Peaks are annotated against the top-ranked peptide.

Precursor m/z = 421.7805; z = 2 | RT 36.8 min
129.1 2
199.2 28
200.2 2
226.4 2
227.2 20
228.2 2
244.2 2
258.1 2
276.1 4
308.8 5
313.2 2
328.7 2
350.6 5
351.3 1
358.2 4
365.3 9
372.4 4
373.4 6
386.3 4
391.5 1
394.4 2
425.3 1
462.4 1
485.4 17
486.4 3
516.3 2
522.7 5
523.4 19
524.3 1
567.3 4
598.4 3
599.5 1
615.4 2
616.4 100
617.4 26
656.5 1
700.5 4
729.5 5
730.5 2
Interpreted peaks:
244.2: y2+ +PK
372.4: y3+ +K
485.4: y4+ +I
616.4: y5+ +M
308.8: y5++
729.5: y6+ +I
365.3: y6++
227.2: b2+ +II
358.2: b3+ +M
598.4: y5-H2O+
199.2: a2+
486.4: y4+ M+1
617.4: y5+ M+1
730.5: y6+ M+1
Top hit: IIMIKPK (99%)
Monoisotopic mass: 841.5459 Da; Cleavages seen: 5 of 6; From protein: Uncharacterized protein (mhp493, Q600G2); Residues: 1428-1434; Taxon: Mesomycoplasma hyopneumoniae; Neutral mass: 841.546 Da; Residues whose order the peaks leave open: P6-K7

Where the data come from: Species listed for the study: Mesomycoplasma hyopneumoniae 232 and Mycoplasma feriruminatoris. Digestion enzyme: trypsin. Acquisition details: instrument LTQ Orbitrap Velos, fragmentation CID. The fragment scans are low resolution (about ±0.5 m/z).